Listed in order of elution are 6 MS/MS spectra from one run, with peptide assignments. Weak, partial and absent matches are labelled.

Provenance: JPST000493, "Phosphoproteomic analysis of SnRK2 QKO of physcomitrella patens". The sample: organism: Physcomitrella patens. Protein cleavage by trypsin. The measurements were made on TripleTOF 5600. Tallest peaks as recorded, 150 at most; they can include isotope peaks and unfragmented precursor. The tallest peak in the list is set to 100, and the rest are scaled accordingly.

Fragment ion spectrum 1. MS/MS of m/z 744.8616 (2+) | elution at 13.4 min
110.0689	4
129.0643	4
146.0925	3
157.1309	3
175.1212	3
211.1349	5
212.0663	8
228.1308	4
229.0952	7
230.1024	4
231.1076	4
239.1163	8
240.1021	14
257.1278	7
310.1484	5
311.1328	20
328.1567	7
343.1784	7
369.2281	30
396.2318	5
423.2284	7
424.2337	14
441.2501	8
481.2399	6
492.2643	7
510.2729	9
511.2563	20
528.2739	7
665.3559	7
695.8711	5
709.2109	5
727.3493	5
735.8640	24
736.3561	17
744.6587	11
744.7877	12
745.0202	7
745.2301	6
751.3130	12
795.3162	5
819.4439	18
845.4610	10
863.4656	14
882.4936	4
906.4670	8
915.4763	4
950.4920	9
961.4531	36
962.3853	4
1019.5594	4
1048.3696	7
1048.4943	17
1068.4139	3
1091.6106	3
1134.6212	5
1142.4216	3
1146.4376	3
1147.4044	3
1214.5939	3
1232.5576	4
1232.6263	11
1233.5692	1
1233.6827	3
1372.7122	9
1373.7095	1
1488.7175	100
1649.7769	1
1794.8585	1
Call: QQALSPLNTS(ph)PPR
Reliability: 90%
Next best: QQALSPLNT(ph)SPPR, probability 10%
The peaks do not settle the modification site.
Intensity explained: 48%
Fragment ions, assuming the first: 961.4531 is y(8) | 369.2281 is y(3) | 735.8640 is p-18^2 | 511.2563 is b(5)-17 | 311.1328 is b(3)-17 | 1048.4943 is y(9) | 736.3561 is p-17^2 | 863.4656 is y(8)-98 | 240.1021 is b(2)-17 | 751.3130 is y(6) | 1232.6263 is y(11) | 510.2729 is b(5)-18 | 950.4920 is y(9)-98 | 239.1163 is b(2)-18 | 441.2501 is b(4) | 528.2739 is b(5) | 257.1278 is b(2) | 328.1567 is b(3) | 423.2284 is b(4)-18 | 481.2399 is y(8)^2 | 310.1484 is b(3)-18 | 695.8711 is p-98^2 | 1134.6212 is y(11)-98 | 175.1212 is y(1) | 1214.5939 is y(11)-18

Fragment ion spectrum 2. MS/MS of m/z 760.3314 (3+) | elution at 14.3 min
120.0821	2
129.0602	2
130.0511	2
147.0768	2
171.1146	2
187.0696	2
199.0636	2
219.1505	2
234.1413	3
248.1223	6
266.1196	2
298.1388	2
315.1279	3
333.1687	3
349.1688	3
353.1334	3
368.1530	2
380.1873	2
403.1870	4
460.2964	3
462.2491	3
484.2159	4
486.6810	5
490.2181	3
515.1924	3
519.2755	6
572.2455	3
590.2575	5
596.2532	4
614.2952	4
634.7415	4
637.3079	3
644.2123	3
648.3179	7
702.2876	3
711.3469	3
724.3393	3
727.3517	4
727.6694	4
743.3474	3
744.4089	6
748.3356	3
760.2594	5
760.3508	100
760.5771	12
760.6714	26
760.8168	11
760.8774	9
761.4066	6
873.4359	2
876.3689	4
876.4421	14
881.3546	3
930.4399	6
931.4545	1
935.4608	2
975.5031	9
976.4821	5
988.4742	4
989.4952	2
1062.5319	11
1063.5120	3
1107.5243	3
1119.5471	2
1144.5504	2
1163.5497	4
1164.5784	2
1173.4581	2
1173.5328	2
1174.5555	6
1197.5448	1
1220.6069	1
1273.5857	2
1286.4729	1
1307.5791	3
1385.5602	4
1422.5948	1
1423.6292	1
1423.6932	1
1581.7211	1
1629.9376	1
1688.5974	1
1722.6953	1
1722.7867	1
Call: HQHSSS(ph)LDGSTSVDIEGLDSK
Reliability: 45%
Next best: HQHSS(ph)SLDGSTSVDIEGLDSK, probability 40%; HQHS(ph)SSLDGSTSVDIEGLDSK, probability 10%
The peaks do not settle the modification site.
Fragment ions, assuming the first: 876.4421 is y(8) | 1062.5319 is y(10) | 975.5031 is y(9) | 648.3179 is y(6) | 519.2755 is y(5) | 486.6810 is b(8)^2 | 727.6694 is p-98^3 | 1385.5602 is b(13)-18 | 403.1870 is b(3) | 515.1924 is b(9)^2 | 702.2876 is b(13)^2 | 234.1413 is y(2) | 462.2491 is y(4) | 490.2181 is b(4) | 349.1688 is y(3) | 266.1196 is b(2) | 380.1873 is b(7)-98^2 | 1286.4729 is b(12)-18

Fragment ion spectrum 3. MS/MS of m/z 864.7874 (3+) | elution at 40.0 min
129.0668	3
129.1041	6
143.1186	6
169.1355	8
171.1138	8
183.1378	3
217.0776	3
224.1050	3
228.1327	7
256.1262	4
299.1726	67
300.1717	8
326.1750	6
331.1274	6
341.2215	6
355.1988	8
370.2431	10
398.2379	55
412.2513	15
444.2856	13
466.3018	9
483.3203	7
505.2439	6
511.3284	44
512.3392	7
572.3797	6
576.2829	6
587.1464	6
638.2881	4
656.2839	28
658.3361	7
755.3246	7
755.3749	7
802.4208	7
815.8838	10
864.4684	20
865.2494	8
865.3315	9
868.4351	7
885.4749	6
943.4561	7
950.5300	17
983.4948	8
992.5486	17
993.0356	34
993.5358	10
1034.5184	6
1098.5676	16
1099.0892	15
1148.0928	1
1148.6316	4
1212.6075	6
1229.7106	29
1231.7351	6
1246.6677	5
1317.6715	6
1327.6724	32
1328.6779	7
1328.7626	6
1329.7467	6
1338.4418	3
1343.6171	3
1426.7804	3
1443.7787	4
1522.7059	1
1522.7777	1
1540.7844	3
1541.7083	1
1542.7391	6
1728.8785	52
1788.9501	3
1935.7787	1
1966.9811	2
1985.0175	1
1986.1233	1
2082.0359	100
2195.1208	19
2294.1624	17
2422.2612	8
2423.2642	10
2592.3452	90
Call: AVQVLPVESQDVPLS(ph)PSGHKPLSK
Reliability: 90%
Next best: n/a
Intensity explained: 58%
Fragment ions: 2082.0359 is y(19) | 2592.3452 is p | 299.1726 is b(3) | 398.2379 is b(4) | 511.3284 is b(5) | 1327.6724 is y(12) | 1229.7106 is y(12)-98 | 2195.1208 is y(20) | 992.5486 is y(19)-98^2 | 2294.1624 is y(21) | 950.5300 is y(9) | 444.2856 is y(4) | 2423.2642 is y(22) M+1 | 171.1138 is b(2) | 2422.2612 is y(22) | 1328.6779 is y(12) M+1 | 943.4561 is y(17)^2 | 572.3797 is y(5) | 129.1041 is y(1)-18 | 143.1186 is a(2) | 326.1750 is internal PVE | 331.1274 is internal SQD | 341.2215 is internal QVL | 1212.6075 is y(11)-18 | 1328.7626 is y(13)-98 | 1443.7787 is y(14)-98 | 1966.9811 is y(18)-18 | 1985.0175 is y(18)

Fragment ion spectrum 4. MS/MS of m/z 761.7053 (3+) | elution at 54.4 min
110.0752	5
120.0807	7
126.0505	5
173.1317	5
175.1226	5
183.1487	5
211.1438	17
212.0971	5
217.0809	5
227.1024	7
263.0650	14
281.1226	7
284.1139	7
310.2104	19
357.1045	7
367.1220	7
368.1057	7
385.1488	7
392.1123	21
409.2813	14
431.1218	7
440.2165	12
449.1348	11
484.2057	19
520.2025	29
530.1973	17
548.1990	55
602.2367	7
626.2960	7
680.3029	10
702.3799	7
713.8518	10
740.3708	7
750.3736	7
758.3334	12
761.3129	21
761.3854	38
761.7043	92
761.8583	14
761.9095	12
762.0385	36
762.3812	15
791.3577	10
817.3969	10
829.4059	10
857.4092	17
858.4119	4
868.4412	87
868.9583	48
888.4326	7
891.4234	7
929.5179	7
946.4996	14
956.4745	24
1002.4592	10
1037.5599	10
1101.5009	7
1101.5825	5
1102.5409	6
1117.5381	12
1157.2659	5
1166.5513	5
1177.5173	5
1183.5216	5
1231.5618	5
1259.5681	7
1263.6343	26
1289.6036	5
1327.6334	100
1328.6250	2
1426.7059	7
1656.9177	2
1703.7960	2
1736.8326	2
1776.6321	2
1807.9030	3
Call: M(ox)DEGVPLVVPEVNADAM(ox)SHIK
Reliability: 99%
Next best: n/a
Intensity explained: 65%
Fragment ions: 1327.6334 is y(12) | 761.7043 is p^3 | 868.4412 is y(16)^2 | 548.1990 is b(5) | 762.0385 is p^3 M+1 | 520.2025 is a(5) | 1263.6343 is b(12)-18 | 956.4745 is b(9) | 392.1123 is b(3) | 310.2104 is internal VPL | 484.2057 is b(5)-64 | 211.1438 is internal PL | 530.1973 is b(5)-18 | 857.4092 is b(8) | 263.0650 is b(2) | 409.2813 is internal VPLV | 946.4996 is y(18)^2 | 440.2165 is internal PEVN | 758.3334 is b(7) | 449.1348 is b(4) | 817.3969 is y(7) | 713.8518 is y(13)^2 | 829.4059 is a(8) | 1002.4592 is y(9) | 431.1218 is b(4)-18 | 227.1024 is internal PE | 740.3708 is p-64^3 | 888.4326 is y(8) | 1426.7059 is y(13) | 183.1487 is internal PL-28 | 858.4119 is b(8) M+1

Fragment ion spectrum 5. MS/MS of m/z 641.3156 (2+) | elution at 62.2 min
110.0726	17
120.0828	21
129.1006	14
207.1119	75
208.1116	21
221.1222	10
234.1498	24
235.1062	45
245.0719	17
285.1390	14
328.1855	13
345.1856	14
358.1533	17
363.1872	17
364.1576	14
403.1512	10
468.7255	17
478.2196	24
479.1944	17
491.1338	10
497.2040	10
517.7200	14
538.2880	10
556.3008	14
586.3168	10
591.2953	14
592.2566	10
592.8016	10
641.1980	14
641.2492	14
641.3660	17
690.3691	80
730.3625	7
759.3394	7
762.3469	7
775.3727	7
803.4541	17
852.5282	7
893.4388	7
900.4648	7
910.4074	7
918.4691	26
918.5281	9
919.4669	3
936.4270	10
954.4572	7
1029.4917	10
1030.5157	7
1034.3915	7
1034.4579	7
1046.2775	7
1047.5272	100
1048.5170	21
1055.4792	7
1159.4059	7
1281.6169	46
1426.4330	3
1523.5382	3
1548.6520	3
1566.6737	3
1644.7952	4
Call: SFEDIVLDESK
Reliability: 99%
Next best: n/a
Intensity explained: 56%
Fragment ions: 1047.5272 is y(9) | 690.3691 is y(6) | 207.1119 is a(2) | 1281.6169 is p | 235.1062 is b(2) | 918.4691 is y(8) | 234.1498 is y(2) | 478.2196 is y(4) | 120.0828 is immonium F | 363.1872 is y(3) | 803.4541 is y(7) | 591.2953 is y(5) | 364.1576 is b(3) | 328.1855 is internal DIV | 1029.4917 is y(9)-18 | 592.2566 is b(5) | 900.4648 is y(8)-18 | 1030.5157 is y(9)-17 | 919.4669 is y(8) M+1

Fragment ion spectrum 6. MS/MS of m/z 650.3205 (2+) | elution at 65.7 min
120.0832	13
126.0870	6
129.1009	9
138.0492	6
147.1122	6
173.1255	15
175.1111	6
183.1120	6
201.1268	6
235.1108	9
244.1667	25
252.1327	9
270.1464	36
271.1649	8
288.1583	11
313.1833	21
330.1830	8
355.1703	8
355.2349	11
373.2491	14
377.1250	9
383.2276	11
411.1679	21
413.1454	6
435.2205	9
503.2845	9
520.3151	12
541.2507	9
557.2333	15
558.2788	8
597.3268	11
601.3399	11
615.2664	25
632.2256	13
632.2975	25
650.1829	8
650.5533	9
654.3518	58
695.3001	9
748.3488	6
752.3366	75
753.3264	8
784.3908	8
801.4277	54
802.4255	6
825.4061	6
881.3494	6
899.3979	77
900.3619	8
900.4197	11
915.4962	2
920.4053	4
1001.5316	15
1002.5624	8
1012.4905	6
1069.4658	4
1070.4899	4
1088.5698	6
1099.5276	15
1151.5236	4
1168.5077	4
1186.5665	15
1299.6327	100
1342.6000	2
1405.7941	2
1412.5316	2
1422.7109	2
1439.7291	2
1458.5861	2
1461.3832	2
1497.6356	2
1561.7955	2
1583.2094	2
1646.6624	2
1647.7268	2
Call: LSSLFGGNLS(ph)PK
Reliability: 99%
Next best: n/a
Intensity explained: 65%
Fragment ions: 1299.6327 is p | 899.3979 is y(8) | 752.3366 is y(7) | 654.3518 is y(7)-98 | 801.4277 is y(8)-98 | 270.1464 is b(3)-18 | 244.1667 is y(2) | 411.1679 is y(3) | 313.1833 is y(3)-98 | 173.1255 is a(2) | 1001.5316 is y(10)-98 | 1099.5276 is y(10) | 1186.5665 is y(11) | 120.0832 is immonium F | 288.1583 is b(3) | 383.2276 is b(4)-18 | 597.3268 is y(6)-98 | 601.3399 is p-98^2 | 541.2507 is y(10)-18^2 | 695.3001 is y(6) | 802.4255 is y(8)-98 M+1 | 1012.4905 is y(9) | 1088.5698 is y(11)-98 | 147.1122 is y(1) | 183.1120 is b(2)-18 | 201.1268 is b(2)